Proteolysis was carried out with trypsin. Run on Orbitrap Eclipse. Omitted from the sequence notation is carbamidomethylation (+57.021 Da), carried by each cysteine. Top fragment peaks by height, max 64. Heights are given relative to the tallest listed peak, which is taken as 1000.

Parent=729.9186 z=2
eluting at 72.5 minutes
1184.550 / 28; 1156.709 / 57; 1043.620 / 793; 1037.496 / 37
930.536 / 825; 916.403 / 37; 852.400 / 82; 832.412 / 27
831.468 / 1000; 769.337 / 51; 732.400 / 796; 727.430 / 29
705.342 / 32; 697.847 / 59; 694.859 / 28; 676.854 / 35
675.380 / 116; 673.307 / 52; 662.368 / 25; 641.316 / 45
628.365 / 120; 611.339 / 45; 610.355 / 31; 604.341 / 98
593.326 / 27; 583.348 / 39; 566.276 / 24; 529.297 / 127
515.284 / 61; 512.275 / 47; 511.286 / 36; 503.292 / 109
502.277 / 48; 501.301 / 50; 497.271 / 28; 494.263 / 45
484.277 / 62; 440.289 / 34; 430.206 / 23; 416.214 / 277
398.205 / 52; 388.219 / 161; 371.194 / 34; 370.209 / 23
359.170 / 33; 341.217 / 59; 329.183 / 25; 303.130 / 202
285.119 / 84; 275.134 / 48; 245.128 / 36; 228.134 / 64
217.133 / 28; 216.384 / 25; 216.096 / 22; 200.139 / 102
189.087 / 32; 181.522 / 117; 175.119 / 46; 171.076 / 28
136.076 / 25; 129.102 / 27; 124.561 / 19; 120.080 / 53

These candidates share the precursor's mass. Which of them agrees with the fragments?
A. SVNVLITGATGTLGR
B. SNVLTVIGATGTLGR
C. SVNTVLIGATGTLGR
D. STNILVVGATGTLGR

Option D, STNILVVGATGTLGR. Ion types: b and y; matched: 6 for A, 7 for B, 6 for C and 15 for D.

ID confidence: near certain
Fragment annotation: 171.076 (b2-H2O); 175.119 (y1); 189.087 (b2); 200.139 (int. NI-CO); 216.096 (int. TN); 228.134 (int. NI); 275.134 (a3); 285.119 (b3-H2O); 303.130 (b3); 329.183 (int. TNI); 341.217 (int. NIL); 388.219 (a4); 398.205 (b4-H2O); 416.214 (b4); 440.289 (int. NILV); 501.301 (a5); 503.292 (y5); 511.286 (b5-H2O); 512.275 (b5-NH3); 529.297 (b5); 604.341 (y6); 610.355 (b6-H2O); 611.339 (b6-NH3); 628.365 (b6); 675.380 (y7); 727.430 (b7); 732.400 (y8); 831.468 (y9); 930.536 (y10); 1043.620 (y11); 1156.709 (y12)